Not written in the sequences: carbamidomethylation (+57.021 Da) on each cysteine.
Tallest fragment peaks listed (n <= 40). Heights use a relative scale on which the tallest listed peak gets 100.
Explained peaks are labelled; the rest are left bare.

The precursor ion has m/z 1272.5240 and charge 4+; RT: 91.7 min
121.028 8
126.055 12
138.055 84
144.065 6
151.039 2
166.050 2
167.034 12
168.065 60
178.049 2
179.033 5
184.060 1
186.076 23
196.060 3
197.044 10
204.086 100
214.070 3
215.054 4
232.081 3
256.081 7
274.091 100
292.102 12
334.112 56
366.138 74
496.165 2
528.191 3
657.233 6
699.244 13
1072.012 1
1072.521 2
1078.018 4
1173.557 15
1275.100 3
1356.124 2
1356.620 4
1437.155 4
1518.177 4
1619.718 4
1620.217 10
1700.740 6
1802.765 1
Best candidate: no reliable match

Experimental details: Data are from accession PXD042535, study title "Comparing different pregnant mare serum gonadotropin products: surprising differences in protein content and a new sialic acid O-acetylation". Source organism: Equus caballus. Conditions of this sample: material: pregnant mare serum gonadotropin product; product: company D. Proteins were digested with trypsin. The data come from Q Exactive.